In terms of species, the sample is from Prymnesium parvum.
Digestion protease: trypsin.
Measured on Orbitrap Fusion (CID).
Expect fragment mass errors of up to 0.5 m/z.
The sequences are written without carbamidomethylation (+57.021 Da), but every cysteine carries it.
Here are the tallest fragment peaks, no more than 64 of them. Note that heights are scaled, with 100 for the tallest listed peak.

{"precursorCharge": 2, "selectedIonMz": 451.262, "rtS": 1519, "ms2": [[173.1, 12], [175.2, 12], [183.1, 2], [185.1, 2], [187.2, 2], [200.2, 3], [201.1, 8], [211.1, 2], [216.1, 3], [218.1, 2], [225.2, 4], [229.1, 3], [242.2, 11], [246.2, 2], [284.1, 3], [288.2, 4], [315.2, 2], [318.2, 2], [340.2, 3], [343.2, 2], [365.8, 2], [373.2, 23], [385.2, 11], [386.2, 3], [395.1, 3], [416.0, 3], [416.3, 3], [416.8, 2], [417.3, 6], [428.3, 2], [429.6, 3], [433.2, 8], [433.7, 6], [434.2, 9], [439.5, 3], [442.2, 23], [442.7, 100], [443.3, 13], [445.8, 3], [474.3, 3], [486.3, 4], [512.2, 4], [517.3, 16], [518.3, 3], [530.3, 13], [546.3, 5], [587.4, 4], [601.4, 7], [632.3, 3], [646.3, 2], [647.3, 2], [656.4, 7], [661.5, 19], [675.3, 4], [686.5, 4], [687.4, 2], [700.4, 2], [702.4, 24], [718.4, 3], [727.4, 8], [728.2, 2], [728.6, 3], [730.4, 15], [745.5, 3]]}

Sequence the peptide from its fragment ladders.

The 2+ precursor ion, m/z 451.262, has neutral mass 900.509 Da.

We read the y series from the C-terminus, starting from water plus a proton (19.018):
y1 175.2: +156.2 = R
y2 246.2: +71.0 = A
y 517.3: +271.1 = a mass that would fit D + R
y 632.3: +115.0 = D
y 745.5: +113.2 = L/I
Mass difference, last y ion to MH+: 156.0 = R

Reading the b ions from the N-terminus, with a proton (1.007) as the start:
b 385.2: +384.2 = an unresolved gap
b 656.4: +271.2 = a mass that would fit D + R
Whole peptide (MH+, less water) minus the last b ion: 227.1 = a mass that would fit A + R, or K/Q + V, or L/I + N

Reading, N- to C-terminus: RLD[271.2 Da]AR (unresolved stretches are given as masses). Mass does not tell L from I, so L stands for either.

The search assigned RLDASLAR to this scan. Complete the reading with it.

ASL accounts for the 271.2 gap (calc. 271.153).
Peptide mass: 900.514 Da (calculated).

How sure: 0.99
Peak assignments: precursor-H2O 2+ 442.7; y7 2+ 373.2; y5 517.3; y1 175.2; a2 242.2; b3 385.2; b6 656.4; y5 isotope 518.3; b3 isotope 386.2; y7 745.5; y6 632.3; y2-NH3 229.1; y2 246.2